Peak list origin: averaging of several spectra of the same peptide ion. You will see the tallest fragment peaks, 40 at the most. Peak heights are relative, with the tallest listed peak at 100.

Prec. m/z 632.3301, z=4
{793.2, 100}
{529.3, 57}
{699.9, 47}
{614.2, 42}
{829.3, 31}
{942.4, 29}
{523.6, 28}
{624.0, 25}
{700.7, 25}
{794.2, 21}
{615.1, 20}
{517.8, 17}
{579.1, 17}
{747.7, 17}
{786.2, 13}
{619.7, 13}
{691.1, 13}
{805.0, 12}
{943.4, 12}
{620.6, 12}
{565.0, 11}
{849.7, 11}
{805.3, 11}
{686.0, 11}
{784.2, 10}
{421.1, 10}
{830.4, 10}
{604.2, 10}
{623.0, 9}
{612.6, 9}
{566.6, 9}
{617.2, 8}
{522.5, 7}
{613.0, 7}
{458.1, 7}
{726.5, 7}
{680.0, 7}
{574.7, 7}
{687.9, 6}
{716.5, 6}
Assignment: NGDGKEDLIWEILKVAQEHFGK
Conf.: 99%
Modified residues: none | Bonds covered: 10 of 21
Annotated peaks:
458.1: y8^2
522.5: y9^2
529.3: y13^3
565.0: b10^2
579.1: y10^2
617.2: y5
686.0: b12^2 or y17^3
699.9: y12^2
716.5: b7
747.7: y19^3
793.2: y13^2
805.0: y21^3
829.3: b8
830.4: b8 M+1
849.7: y14^2
942.4: b9
943.4: b9 M+1

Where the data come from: The sample was prepared from Rattus norvegicus. Fragmentation was done with CID. Fragment m/z values are accurate only to about 0.5.